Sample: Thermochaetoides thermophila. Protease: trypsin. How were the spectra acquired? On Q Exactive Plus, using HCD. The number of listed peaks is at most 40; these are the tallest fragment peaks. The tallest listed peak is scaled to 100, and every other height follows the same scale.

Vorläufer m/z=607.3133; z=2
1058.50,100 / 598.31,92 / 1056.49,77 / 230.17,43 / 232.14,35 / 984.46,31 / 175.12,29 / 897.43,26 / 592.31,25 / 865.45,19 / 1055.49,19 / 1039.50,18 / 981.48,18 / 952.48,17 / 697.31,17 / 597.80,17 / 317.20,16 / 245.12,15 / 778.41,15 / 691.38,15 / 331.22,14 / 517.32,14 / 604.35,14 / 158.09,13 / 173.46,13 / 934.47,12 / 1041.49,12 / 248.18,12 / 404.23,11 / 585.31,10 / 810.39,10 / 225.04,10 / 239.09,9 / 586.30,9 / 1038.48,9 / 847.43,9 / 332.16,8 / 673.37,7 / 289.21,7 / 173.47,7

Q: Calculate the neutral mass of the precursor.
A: 1212.612 Da, found by subtracting 1.00728 from the m/z and multiplying the difference by 2.

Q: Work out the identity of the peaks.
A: 175.12 y1 +R, 697.31 y7, 810.39 y8 +L, 897.43 y9 +S, 317.20 b1 +(+229.16)-S, 404.23 b2 +S, 517.32 b3 +L, 604.35 b4 +S, 691.38 b5 +S, 778.41 b6 +S, 865.45 b7 +S, 952.48 b8 +S, 1039.50 b9 +S, 158.09 y1-NH3, 245.12 y2-NH3, 332.16 y3-NH3, 673.37 b5-H2O, 847.43 b7-H2O, 934.47 b8-H2O, 289.21 a1, 598.31 precursor-H2O++, 230.17 cleaved tag

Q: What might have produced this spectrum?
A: {"(+229.16)-SSLSSSSSSR": "99%"}

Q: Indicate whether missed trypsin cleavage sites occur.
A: No site was missed.

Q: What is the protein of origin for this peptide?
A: Nucleoporin NUP120 (NUP120, G0S0E7, Chaetomium thermophilum), residues 39 to 48.

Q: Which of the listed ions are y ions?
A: y1, y7, y8 and y9.

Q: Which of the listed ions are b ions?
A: b1, b2, b3, b4, b5, b6, b7, b8 and b9.